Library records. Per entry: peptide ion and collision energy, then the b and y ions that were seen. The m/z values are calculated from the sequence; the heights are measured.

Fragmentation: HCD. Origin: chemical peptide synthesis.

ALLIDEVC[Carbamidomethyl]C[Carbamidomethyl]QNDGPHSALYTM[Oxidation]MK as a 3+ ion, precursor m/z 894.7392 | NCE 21
147.113 6 y1+
185.128 28 b2+
298.213 62 b3+
411.297 16 b4+
526.236 6 y4+
526.324 9 b5+
626.297 16 y11++
655.366 14 b6+
683.810 5 y12++
740.832 6 y13++
754.435 12 b7+
884.876 23 y15++
914.465 7 b8+
964.892 72 y16++
1014.426 39 y17++
1078.947 29 y18++
1136.460 100 y19++
1193.003 49 y20++
1249.545 27 y21++

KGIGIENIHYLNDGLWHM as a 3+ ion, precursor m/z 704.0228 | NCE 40
186.124 10 b2+
287.117 100 y2+
299.208 7 b3+
356.229 5 b4+
469.313 7 b5+
473.197 14 y3+
481.775 24 b9++
563.306 10 b10++
598.356 7 b6+
643.302 14 y5+
676.870 2 b12++
712.399 14 b7+
734.383 5 b13++
758.329 2 y6+
762.894 7 b14++
825.483 31 b8+
872.372 5 y7+
962.542 10 b9+
985.456 5 y8+
1125.605 2 b10+
1148.519 2 y9+

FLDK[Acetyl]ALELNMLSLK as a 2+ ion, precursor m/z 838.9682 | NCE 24
147.113 6 y1+
260.197 12 y2+
261.160 11 b2+
347.229 43 y3+
376.187 13 b3+
460.313 12 y4+
546.292 21 b4+
591.353 10 y5+
617.329 44 b5+
651.378 10 y11++
705.396 37 y6+
708.892 20 y12++
730.413 22 b6+
765.434 5 y13++
818.480 48 y7+
859.456 18 b7+
947.523 78 y8+
972.540 5 b8+
1060.607 100 y9+
1131.644 89 y10+
1217.623 5 b10+
1301.750 13 y11+
1330.708 11 b11+
1416.777 37 y12+
1417.740 15 b12+

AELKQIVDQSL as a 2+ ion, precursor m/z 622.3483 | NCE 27
132.102 18 y1+
201.087 40 b2+
219.134 70 y2+
314.171 10 b3+
347.193 12 y3+
391.742 5 b7++
442.266 6 b4+
449.256 18 b8++
462.219 19 y4+
513.285 18 b9++
556.801 31 b10++
561.288 9 y5+
570.325 21 b5+
683.409 57 b6+
782.477 100 b7+
802.430 3 y7+
897.504 45 b8+
930.525 11 y8+
1025.563 39 b9+
1043.609 13 y9+
1112.595 8 b10+

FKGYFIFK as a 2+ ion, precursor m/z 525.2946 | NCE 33
147.113 23 y1+
276.171 22 b2+
294.181 48 y2+
333.192 3 b3+
407.265 15 y3+
451.760 36 y7++
496.255 5 b4+
554.334 10 y4+
643.324 6 b5+
717.397 6 y5+
756.408 10 b6+
774.419 100 y6+
902.513 12 y7+

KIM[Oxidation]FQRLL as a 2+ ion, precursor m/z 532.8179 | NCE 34
132.102 63 y1+
242.186 33 b2+
245.186 12 y2+
389.222 12 b3+
401.287 17 y3+
410.729 38 b6++
412.228 8 y6++
467.271 17 b7++
468.770 8 y7++
529.346 25 y4+
676.414 71 y5+
823.449 100 y6+
936.534 46 y7+

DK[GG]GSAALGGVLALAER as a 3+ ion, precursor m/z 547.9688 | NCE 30
175.119 9 y1+
244.645 1 y4++
287.135 3 b5++
304.162 9 y2+
322.654 1 b6++
336.706 8 y6++
358.172 6 b2+
375.199 30 y3+
379.196 2 b7++
407.706 7 b8++
415.194 1 b3+
436.217 10 b9++
485.751 8 b10++
488.283 58 y4+
542.293 8 b11++
559.320 100 y5+
573.263 5 b5+
644.300 34 b6+
672.404 93 y6+
757.384 15 b7+
771.472 8 y7+
814.405 7 b8+
828.494 14 y8+
871.427 59 b9+
885.515 27 y9+
970.495 39 b10+
998.599 2 y10+
1154.616 3 b12+

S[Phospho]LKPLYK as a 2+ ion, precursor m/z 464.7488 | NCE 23
147.113 22 y1+
281.090 3 b2+
310.176 13 y2+
324.708 3 y5++
381.250 28 y6++
409.185 2 b3+
423.260 2 y3+
520.313 100 y4+
619.321 4 b5+
648.408 17 y5+
782.385 6 b6+

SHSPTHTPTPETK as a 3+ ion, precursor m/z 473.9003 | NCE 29
147.113 20 y1+
225.098 100 b2+
248.160 52 y2+
312.130 20 b3+
324.148 39 b6++
336.682 17 y6++
374.672 32 b7++
387.206 5 y7++
423.199 6 b8++
473.723 8 b9++
474.256 72 y4+
510.231 17 b5+
554.785 8 y10++
586.770 5 b11++
598.301 33 y11++
647.290 7 b6+
672.356 87 y6+
773.404 16 y7+

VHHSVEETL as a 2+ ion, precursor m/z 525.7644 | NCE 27
132.102 47 y1+
233.150 83 y2+
237.135 17 b2+
280.651 2 b5++
345.172 21 b6++
362.192 3 y3+
374.194 24 b3+
409.693 59 b7++
460.217 99 b8++
461.226 13 b4+
560.294 19 b5+
689.337 46 b6+
814.394 5 y7+
818.379 100 b7+
919.427 33 b8+